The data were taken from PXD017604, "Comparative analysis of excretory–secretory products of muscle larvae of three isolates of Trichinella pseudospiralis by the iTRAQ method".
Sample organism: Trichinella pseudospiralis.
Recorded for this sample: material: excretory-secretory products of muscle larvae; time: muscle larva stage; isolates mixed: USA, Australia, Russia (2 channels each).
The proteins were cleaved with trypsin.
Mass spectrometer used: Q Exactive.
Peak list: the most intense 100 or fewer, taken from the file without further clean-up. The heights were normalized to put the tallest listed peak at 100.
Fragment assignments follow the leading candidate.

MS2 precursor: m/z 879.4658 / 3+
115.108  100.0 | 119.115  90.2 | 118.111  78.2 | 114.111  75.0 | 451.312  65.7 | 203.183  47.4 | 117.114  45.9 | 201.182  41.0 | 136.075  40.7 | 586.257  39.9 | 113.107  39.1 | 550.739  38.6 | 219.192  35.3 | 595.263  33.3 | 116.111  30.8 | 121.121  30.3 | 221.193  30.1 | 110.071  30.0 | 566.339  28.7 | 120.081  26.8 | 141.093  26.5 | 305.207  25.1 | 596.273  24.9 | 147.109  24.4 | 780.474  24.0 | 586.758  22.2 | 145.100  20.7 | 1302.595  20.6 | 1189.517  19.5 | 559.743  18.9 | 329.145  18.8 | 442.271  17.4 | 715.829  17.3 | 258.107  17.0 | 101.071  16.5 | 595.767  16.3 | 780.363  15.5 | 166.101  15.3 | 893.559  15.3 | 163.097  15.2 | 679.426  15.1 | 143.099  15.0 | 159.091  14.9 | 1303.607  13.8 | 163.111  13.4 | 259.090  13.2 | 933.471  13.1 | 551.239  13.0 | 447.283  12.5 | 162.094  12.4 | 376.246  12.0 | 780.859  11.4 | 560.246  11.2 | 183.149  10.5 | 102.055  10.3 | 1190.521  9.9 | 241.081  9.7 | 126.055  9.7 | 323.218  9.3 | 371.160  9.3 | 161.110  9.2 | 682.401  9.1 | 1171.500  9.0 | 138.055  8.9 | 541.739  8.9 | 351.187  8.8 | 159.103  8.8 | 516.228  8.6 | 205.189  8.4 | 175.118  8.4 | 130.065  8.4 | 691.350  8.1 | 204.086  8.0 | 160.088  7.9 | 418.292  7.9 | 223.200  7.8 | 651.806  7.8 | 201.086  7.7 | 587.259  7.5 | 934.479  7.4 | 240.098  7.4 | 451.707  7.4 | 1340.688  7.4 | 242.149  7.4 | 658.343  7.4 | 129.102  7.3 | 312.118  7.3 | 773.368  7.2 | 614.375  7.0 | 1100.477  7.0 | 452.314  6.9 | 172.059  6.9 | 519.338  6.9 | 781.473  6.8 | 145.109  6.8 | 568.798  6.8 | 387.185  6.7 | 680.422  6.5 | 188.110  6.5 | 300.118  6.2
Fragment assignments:
- immonium Q, 101.071
- immonium E, 102.055
- immonium H, 110.071
- tag reporter, 113.107
- tag reporter, 114.111
- tag reporter, 115.108
- tag reporter, 116.111
- tag reporter, 117.114
- tag reporter, 118.111
- tag reporter, 119.115
- tag reporter, 121.121
- internal-QEA, 329.145
- b4(2+), 387.185
- b1, 442.271
- y5(2+), 447.283
- y1, 451.312
- b5(2+), 451.707
- y1 iso1, 452.314
- b6(2+), 516.228
- b7-18(2+), 550.739
- b7-18(2+) iso1, 551.239
- b7(2+), 559.743
- b7(2+) iso1, 560.246
- y2, 566.339
- b8-18(2+), 586.257
- b8-18(2+) iso1, 586.758
- b8-18(2+) iso2, 587.259
- b8(2+), 595.263
- b8(2+) iso1, 595.767
- b9(2+), 651.806
- b3, 658.343
- y3, 679.426
- b10(2+), 715.829
- b4, 773.368
- b11(2+), 780.363
- y4, 780.474
- b11(2+) iso1, 780.859
- y4 iso1, 781.473
- y5, 893.559
- b7-18, 1100.477
- b8-18, 1171.500
- b8, 1189.517
- b8 iso1, 1190.521
- b9, 1302.595
- b9 iso1, 1303.607
Peptide matches:
* [iTRAQ8plex]-HTDDEESAIQEALITLDK[iTRAQ8plex], probability 99%
Theoretical neutral mass: 2635.3802 Da | Share of listed intensity explained: 60% | Order taken from the database: T2-D3, A12-L13